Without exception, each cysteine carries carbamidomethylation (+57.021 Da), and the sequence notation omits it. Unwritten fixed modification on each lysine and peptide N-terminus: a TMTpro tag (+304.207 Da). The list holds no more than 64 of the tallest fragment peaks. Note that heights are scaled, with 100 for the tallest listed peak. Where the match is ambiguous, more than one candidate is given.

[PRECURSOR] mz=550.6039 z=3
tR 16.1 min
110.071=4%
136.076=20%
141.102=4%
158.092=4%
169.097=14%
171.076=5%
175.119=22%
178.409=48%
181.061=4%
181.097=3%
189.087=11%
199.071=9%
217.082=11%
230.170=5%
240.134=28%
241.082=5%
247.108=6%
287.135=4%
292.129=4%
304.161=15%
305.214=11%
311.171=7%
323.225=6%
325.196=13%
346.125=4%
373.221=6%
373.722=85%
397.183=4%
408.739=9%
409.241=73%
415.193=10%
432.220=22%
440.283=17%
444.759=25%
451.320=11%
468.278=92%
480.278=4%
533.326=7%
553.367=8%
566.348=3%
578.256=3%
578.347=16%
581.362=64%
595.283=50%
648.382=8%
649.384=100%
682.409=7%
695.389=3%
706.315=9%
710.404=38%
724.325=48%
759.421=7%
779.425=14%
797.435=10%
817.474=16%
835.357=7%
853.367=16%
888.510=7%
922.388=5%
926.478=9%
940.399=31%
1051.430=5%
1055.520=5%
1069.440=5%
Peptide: YLESEEYQER [firm]
PTMs: only the fixed ones | Molecular formula: C66[13C]7H109N15[15N]2O26 | Monoisotopic mass: 1648.7905 Da | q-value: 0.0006 | Species: Homo sapiens | Precursor neutral mass: 1648.790 Da | Order not fixed by the main ion series: none
Peak assignments: [(136.076, "imm Y"), (158.092, "y1-NH3"), (175.119, "y1"), (189.087, "int. ES-CO"), (199.071, "int. ES-H2O"), (217.082, "int. ES"), (287.135, "y2-NH3"), (292.129, "int. YQ"), (304.161, "y2"), (305.214, "tag ion"), (346.125, "int. ESE"), (415.193, "y3-NH3"), (432.220, "y3"), (440.283, "a1"), (468.278, "b1"), (553.367, "a2"), (578.256, "y4-NH3"), (581.362, "b2"), (595.283, "y4"), (682.409, "a3"), (706.315, "y5-H2O"), (710.404, "b3"), (724.325, "y5"), (779.425, "b4-H2O"), (797.435, "b4"), (835.357, "y6-H2O"), (853.367, "y6"), (922.388, "y7-H2O"), (926.478, "b5"), (940.399, "y7"), (1051.430, "y8-H2O"), (1055.520, "b6"), (1069.440, "y8")]

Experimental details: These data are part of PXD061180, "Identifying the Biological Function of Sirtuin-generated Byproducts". Organism(s): Homo sapiens. Recorded for this sample: strain: HCT116; material: cell lysate; extract: soluble fraction after 48-58 °C heat gradient; multiplexed treatments: water control, O-acetyl-ADP-ribose, ADP-ribose, nicotinamide, NAD, AMP (1 mM each). Enzymatic digestion was performed using trypsin. Instrument used: Orbitrap Fusion Lumos. Fragmentation used: HCD.